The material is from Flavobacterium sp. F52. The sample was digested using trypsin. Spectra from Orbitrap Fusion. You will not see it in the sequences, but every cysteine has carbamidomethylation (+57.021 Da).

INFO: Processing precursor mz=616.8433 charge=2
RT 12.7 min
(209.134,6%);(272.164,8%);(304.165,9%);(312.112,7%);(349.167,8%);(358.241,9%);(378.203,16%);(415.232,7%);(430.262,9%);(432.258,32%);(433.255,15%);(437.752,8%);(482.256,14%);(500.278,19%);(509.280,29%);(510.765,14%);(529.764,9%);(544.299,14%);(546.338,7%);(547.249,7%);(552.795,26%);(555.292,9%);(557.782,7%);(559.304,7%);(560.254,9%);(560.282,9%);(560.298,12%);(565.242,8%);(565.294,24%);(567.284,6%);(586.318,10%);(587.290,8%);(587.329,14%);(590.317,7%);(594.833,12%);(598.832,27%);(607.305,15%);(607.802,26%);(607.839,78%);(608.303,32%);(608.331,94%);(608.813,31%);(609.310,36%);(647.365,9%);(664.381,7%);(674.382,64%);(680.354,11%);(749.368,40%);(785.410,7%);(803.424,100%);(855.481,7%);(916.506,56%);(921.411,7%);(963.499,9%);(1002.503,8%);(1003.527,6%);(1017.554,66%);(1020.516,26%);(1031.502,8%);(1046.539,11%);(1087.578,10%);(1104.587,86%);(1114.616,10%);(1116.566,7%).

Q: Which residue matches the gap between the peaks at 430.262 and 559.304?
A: Observed difference: 129.042. Matching residue: glutamate (E). Residue mass: 129.043.

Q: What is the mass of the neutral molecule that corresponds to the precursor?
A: In daltons, 1231.672, from (m/z − 1.00728) × 2.

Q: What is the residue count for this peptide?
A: A total of 10 residues.

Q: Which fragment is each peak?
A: y2 304.165, y3 432.258, y5 674.382, y6 803.424, y7 916.506, y8 1017.554, y8^2+ 509.280, y9 1104.587, y9^2+ 552.795, b4 430.262, b5 559.304, y3-NH3 415.232, y6-H2O 785.410, y8-H2O^2+ 500.278, prec-H2O^2+ 607.839, prec-NH3^2+ 608.331

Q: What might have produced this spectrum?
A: KSTIEEIKER
Chance of being right: 99%

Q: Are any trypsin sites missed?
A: 2, located after K1 and K8.

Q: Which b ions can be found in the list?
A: b4 and b5.

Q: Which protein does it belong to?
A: Type 11 methyltransferase (NU08_0492, A0A444W5A0, Flavobacterium anhuiense), residues 3 to 12.

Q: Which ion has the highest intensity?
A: m/z: 803.424 | Ion: y6 | Description: the last 6 residues (EEIKER), charge 1+